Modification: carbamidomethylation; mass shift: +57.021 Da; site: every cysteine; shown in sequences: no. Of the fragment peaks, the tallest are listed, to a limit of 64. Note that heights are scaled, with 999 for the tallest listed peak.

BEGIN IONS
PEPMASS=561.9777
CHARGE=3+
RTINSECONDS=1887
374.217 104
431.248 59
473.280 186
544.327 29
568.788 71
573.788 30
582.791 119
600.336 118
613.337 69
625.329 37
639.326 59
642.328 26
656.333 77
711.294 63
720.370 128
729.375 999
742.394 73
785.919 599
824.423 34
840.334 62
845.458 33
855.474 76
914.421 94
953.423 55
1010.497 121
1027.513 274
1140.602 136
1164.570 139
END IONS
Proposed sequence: IIEEIRQEELHFK (fairly high)
Precursor error: +7.2 ppm; Backbone bonds with an ion: 5 of 12; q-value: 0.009; Neutral mass: 1682.911 Da; Stretches of unproven order: I5-E9, H11-K13
Matched peaks: 431.248: y3; 544.327: y4; 600.336: y9++; 656.333: y5-NH3; 720.370: y11-H2O++; 729.375: y11++; 785.919: y12++; 1140.602: b9

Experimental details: Organism(s): Arabidopsis thaliana. Recorded for this sample: strain: Col-0; time: 2.5 weeks growth; medium: soil, 16 hour photoperiod. The digestion used trypsin. The peptides were measured on Q Exactive.